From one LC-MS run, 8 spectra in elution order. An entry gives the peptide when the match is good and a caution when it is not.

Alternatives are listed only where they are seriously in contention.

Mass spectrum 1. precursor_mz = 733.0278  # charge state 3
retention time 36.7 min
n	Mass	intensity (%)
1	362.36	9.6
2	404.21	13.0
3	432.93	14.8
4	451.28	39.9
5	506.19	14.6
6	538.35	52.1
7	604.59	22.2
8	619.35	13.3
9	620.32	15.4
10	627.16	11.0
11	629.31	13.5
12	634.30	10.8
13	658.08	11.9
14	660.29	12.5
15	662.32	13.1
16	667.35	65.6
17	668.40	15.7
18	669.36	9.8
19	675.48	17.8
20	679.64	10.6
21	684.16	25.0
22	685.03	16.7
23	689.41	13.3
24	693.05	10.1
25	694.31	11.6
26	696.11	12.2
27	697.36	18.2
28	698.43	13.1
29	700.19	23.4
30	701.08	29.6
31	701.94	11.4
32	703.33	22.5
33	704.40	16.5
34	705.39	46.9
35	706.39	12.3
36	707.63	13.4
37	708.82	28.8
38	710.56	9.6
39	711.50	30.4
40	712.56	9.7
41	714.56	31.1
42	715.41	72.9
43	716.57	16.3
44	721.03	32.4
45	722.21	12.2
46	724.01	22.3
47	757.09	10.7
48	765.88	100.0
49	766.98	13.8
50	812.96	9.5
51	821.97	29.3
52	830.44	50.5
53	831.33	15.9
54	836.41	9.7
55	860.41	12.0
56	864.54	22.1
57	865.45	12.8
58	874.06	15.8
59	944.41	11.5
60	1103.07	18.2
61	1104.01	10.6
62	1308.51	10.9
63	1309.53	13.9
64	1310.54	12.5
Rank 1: [TMTpro]-NSPGGGGGSDYNYESK[TMTpro], 99%
Modifications: a TMTpro tag on the N-terminus and a TMTpro tag on K16 | Calculated monoisotopic mass: 2196.0580 Da | Matched intensity: 32% | Measured neutral mass: 2196.062 Da
Fragment assignments: 451.28 -> y1 | 538.35 -> y2 | 667.35 -> y3 | 830.44 -> y4 | 944.41 -> y5 | 1309.53 -> y8 | 506.19 -> b2 | 660.29 -> b4 | 765.88 -> b13 2+ | 874.06 -> b15 2+ | 684.16 -> y9 2+ or b12 2+ | 668.40 -> y3 13C | 1310.54 -> y8 13C

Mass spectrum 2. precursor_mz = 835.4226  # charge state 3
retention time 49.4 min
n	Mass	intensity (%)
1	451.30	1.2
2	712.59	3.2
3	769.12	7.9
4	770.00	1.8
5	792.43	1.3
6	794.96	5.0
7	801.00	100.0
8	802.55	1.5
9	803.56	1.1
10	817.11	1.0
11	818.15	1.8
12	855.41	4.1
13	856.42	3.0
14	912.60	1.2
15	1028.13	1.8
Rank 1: [TMTpro]-NTNDAN[Deamidated]SC[Carbamidomethyl]QIIIPQNQVNR, 20%; [TMTpro]-NTN[Deamidated]DANSC[Carbamidomethyl]QIIIPQNQVNR, 15%; [TMTpro]-N[Deamidated]TNDANSC[Carbamidomethyl]QIIIPQNQVNR, 10%; another sequence or form, 55%
The fragments leave the site open.
Measured neutral mass: 2503.246 Da
Fragment assignments, taking the likeliest candidate: 855.41 -> y7 | 712.59 -> b10 2+ | 769.12 -> b11 2+

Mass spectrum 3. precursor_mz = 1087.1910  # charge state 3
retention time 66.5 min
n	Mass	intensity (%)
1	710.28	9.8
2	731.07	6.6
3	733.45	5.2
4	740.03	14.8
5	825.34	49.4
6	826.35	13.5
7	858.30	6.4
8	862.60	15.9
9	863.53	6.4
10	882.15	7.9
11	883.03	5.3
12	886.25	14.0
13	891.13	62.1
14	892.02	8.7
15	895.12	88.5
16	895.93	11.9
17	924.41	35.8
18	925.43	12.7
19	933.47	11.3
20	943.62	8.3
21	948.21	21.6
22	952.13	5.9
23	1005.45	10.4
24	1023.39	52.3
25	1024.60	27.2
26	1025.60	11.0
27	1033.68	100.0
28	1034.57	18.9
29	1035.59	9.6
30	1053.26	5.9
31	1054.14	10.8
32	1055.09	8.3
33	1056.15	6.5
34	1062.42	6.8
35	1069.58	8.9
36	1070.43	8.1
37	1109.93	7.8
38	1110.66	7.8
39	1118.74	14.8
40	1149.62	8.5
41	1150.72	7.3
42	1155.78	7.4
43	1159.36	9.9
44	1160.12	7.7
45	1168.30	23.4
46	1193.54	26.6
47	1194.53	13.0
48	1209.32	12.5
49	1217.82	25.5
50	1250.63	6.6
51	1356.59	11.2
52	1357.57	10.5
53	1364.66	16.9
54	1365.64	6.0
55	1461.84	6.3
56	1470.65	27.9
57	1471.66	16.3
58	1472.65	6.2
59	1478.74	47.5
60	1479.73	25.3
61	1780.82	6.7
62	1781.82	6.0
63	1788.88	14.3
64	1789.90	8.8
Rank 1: [TMTpro]-VTDIEATDTNNPNVNYGIVVDC[Carbamidomethyl]GSSGSR with an M+1 precursor, 98%
Modifications: a TMTpro tag on the N-terminus and carbamidomethylation on C22 | Calculated monoisotopic mass: 3257.5431 Da | Matched intensity: 77% | Measured neutral mass: 3258.551 Da (M+1 peak)
Fragment assignments: 710.28 -> y7 | 825.34 -> y8 | 924.41 -> y9 | 1023.39 -> y10 | 1193.54 -> y12 | 1356.59 -> y13 | 1470.65 -> y14 | 1780.82 -> y17 | 891.13 -> y17 2+ | 948.21 -> y18 2+ | 733.45 -> b4 | 862.60 -> b5 | 933.47 -> b6 | 1149.62 -> b8 | 1250.63 -> b9 | 1364.66 -> b10 | 1478.74 -> b11 | 740.03 -> b11 2+ | 1788.88 -> b14 | 895.12 -> b14 2+ | 952.13 -> b15 2+ | 1033.68 -> b16 2+ | 1118.74 -> b18 2+ | 1168.30 -> b19 2+ | 1217.82 -> b20 2+ | 882.15 -> y17-H2O 2+ | 1005.45 -> y10-H2O or y19 2+ | 826.35 -> y8 13C | 863.53 -> b5 13C | 925.43 -> y9 13C | 1150.72 -> b8 13C | 1194.53 -> y12 13C | 1357.57 -> y13 13C | 1365.64 -> b10 13C | 1471.66 -> y14 13C | 1479.73 -> b11 13C | 1781.82 -> y17 13C | 1789.90 -> b14 13C

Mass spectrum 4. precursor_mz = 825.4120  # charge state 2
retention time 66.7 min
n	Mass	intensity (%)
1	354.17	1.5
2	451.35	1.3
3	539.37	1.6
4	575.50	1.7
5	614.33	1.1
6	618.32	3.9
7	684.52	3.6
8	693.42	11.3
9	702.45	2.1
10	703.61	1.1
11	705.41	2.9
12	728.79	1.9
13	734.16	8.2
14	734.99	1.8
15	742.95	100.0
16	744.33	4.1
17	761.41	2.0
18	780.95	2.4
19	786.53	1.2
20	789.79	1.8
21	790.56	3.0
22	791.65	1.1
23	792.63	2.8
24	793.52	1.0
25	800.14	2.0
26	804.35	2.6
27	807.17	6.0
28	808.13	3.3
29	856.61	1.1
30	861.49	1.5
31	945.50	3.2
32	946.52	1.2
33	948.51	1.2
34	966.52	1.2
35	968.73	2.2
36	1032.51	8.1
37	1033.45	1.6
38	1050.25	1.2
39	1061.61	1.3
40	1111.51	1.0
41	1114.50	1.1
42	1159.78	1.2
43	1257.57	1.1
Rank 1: [TMTpro]-AYYENSPQQVF, 85%; another sequence or form, 15%
Modifications: a TMTpro tag on the N-terminus | Calculated monoisotopic mass: 1648.8058 Da | Matched intensity: 13% | Measured neutral mass: 1648.809 Da
Fragment assignments: 618.32 -> y5 | 705.41 -> y6 | 702.45 -> b3 | 945.50 -> b5 | 1032.51 -> b6 | 684.52 -> b3-H2O | 703.61 -> b3 13C | 946.52 -> b5 13C | 1033.45 -> b6 13C

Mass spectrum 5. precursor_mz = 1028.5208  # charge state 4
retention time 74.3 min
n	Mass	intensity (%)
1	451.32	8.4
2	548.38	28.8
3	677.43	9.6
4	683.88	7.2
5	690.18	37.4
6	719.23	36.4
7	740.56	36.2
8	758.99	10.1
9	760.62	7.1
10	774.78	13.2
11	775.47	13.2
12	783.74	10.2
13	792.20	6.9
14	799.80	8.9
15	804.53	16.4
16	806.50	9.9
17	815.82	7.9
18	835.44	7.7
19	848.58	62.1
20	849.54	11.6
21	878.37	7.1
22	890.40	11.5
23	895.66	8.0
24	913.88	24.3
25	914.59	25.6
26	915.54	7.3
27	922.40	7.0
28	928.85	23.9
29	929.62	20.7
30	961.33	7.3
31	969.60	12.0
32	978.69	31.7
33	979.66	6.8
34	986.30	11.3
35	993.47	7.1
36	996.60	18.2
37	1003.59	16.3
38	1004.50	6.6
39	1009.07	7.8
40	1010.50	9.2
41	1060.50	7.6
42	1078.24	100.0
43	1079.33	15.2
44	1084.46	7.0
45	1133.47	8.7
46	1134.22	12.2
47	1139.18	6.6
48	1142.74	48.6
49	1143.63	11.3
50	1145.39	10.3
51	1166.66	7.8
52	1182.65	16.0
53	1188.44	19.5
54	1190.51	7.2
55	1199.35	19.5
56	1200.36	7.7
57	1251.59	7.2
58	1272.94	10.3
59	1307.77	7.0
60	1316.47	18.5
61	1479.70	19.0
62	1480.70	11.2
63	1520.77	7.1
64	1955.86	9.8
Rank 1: [TMTpro]-SQEGESVTEDISFLESPNPENK[TMTpro]DYEEPK[TMTpro] with an M+1 precursor, 98%
Modifications: a TMTpro tag on the N-terminus, a TMTpro tag on K22 and a TMTpro tag on K28 | Calculated monoisotopic mass: 4109.0422 Da | Matched intensity: 51% | Measured neutral mass: 4110.054 Da (M+1 peak)
Fragment assignments: 451.32 -> y1 | 548.38 -> y2 | 677.43 -> y3 | 806.50 -> y4 | 969.60 -> y5 | 1084.46 -> y6 | 758.99 -> y7 2+ | 815.82 -> y8 2+ | 928.85 -> y10 2+ | 986.30 -> y11 2+ | 1078.24 -> y13 2+ | 1142.74 -> y14 2+ | 1199.35 -> y15 2+ | 799.80 -> y15 3+ | 1272.94 -> y16 2+ | 1316.47 -> y17 2+ | 835.44 -> b5 | 922.40 -> b6 | 1251.59 -> b9 | 683.88 -> b10 2+ | 1479.70 -> b11 | 740.56 -> b11 2+ | 913.88 -> b14 2+ | 1955.86 -> b15 | 978.69 -> b15 2+ | 1003.59 -> b7-H2O | 993.47 -> a7 | 1480.70 -> b11 13C

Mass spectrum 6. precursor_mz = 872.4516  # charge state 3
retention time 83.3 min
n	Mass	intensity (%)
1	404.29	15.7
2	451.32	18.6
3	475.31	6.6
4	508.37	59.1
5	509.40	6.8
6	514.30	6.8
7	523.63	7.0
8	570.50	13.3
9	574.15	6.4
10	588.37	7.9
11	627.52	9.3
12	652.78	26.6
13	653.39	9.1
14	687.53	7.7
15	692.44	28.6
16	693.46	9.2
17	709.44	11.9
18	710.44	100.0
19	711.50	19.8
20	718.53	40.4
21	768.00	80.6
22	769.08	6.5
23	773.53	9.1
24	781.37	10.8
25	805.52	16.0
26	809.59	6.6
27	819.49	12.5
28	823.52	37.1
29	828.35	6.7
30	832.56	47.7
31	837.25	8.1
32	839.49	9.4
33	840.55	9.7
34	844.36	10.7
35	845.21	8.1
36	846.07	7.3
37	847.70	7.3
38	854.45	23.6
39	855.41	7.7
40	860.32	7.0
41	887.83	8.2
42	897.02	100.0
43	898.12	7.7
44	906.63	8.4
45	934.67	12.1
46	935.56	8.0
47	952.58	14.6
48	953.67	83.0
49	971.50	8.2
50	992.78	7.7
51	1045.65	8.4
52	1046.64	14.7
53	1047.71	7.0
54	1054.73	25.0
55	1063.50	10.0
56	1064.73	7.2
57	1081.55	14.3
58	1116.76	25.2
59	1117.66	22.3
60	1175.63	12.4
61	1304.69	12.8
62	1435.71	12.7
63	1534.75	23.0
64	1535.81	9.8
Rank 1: [TMTpro]-VAGTGEGGLEEMVEELN[Deamidated]SGK[TMTpro], 95%
Modifications: a TMTpro tag on the N-terminus, deamidation on N17 and a TMTpro tag on K20 | Calculated monoisotopic mass: 2614.3293 Da | Matched intensity: 75% | Measured neutral mass: 2614.333 Da
Fragment assignments: 451.32 -> y1 | 508.37 -> y2 | 710.44 -> y4 | 823.52 -> y5 | 952.58 -> y6 | 1081.55 -> y7 | 404.29 -> b1 | 475.31 -> b2 | 819.49 -> b6 | 1046.64 -> b9 | 1175.63 -> b10 | 588.37 -> b10 2+ | 1304.69 -> b11 | 652.78 -> b11 2+ | 1435.71 -> b12 | 718.53 -> b12 2+ | 1534.75 -> b13 | 768.00 -> b13 2+ | 832.56 -> b14 2+ | 897.02 -> b15 2+ | 953.67 -> b16 2+ | 1054.73 -> b18 2+ | 692.44 -> y4-H2O | 805.52 -> y5-H2O | 1063.50 -> y7-H2O | 514.30 -> b3-H2O | 709.44 -> b12-H2O 2+ | 1045.65 -> b18-H2O 2+ | 509.40 -> y2 13C | 693.46 -> y4-H2O 13C | 711.50 -> y4 13C | 1047.71 -> b9 13C | 1535.81 -> b13 13C

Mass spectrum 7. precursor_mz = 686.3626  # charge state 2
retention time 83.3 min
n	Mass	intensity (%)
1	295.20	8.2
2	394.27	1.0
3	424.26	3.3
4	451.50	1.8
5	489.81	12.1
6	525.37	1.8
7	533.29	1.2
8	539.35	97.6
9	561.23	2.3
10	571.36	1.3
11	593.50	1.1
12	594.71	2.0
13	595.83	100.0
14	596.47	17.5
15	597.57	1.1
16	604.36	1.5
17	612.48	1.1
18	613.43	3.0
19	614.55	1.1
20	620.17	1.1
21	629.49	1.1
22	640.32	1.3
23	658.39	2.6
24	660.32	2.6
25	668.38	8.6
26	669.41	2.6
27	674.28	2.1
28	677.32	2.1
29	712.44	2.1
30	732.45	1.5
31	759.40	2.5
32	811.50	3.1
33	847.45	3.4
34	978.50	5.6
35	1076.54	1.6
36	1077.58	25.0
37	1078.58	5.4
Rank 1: [TMTpro]-DIAQDMVLY, 90%
Modifications: a TMTpro tag on the N-terminus | Calculated monoisotopic mass: 1370.7076 Da | Matched intensity: 16% | Measured neutral mass: 1370.711 Da
Fragment assignments: 295.20 -> y2 | 394.27 -> y3 | 604.36 -> b3 | 732.45 -> b4 | 847.45 -> b5 | 978.50 -> b6 | 1077.58 -> b7 | 677.32 -> p-H2O 2+ | 1078.58 -> b7 13C

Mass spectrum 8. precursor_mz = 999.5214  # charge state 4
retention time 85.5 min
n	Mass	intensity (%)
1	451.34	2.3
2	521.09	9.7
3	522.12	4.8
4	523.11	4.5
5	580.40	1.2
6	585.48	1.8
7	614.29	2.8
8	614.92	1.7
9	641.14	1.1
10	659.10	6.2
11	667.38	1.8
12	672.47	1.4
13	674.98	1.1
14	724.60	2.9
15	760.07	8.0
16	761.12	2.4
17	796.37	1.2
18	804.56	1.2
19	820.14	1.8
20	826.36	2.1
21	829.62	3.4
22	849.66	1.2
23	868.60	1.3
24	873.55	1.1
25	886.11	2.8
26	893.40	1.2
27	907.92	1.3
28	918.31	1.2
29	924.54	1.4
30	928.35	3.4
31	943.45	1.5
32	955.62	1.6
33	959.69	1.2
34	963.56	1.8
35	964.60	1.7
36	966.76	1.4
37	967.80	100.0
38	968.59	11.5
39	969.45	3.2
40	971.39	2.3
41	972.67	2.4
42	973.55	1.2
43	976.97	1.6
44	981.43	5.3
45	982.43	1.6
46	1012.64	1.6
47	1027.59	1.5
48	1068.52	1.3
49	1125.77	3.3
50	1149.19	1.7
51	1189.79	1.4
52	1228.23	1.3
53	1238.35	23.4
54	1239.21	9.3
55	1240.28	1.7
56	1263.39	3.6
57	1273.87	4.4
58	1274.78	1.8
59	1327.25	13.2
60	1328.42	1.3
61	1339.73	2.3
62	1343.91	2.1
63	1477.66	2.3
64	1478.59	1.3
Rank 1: [TMTpro]-QVEVIVDTGAMAPGAPQVQAEEAELTVEAGHTATLR with an M+2 precursor, 90%
Modifications: a TMTpro tag on the N-terminus | Calculated monoisotopic mass: 3992.0486 Da | Matched intensity: 15% | Measured neutral mass: 3994.056 Da (M+2 peak)
Fragment assignments: 826.36 -> y8 | 1238.35 -> y24 2+ | 1273.87 -> y25 2+ | 972.67 -> b6 | 760.07 -> b12 2+ | 1263.39 -> b22 2+ | 973.55 -> b6 13C

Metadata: The sample was obtained from Homo sapiens. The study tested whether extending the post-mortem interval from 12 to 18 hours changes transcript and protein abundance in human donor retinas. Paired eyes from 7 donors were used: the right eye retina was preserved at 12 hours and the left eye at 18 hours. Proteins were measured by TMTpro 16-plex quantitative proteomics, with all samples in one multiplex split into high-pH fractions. Sample details: material: retina (macular punch inferior to fovea); mixed in multiplex: post-mortem interval 12 h and 18 h, 7 donors; fraction: high pH fraction 20% acetonitrile. Digestion of the proteins employed trypsin. Setup: Orbitrap Eclipse, CID. MS2 resolution: low (0.5 m/z tolerance).